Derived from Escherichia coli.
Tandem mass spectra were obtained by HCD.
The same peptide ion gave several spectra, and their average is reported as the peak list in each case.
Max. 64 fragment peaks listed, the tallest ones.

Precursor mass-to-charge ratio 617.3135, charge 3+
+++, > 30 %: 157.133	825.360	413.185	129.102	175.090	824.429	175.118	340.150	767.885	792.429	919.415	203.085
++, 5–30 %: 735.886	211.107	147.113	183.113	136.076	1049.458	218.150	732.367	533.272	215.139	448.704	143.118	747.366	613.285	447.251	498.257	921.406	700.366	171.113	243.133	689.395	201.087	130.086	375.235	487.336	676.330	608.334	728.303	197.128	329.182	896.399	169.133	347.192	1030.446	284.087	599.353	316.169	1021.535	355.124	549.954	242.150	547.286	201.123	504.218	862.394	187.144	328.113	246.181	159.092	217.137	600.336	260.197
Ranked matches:
#1 AMLANM[Oxidation]RDELSDALKR (0.90)
Mods: oxidation on M6
Monoisotopic mass: 1848.9186 Da
Explained intensity: 32%
Cleavages seen: 7 of 15
Protein's organism: Escherichia coli
Peak annotations:
- 175.090: a_2
- 824.429: y_14 2+
- 175.118: y_1
- 767.885: y_13 2+
- 792.429: y_14-CH4SO 2+
- 919.415: b_8
- 203.085: b_2
- 735.886: y_13-CH4SO 2+
- 732.367: y_12 2+
- 700.366: y_12-CH4SO 2+
- 689.395: y_6
- 487.336: y_4
- 1030.446: b_9-H2O
- 316.169: b_3
- 549.954: y_14 3+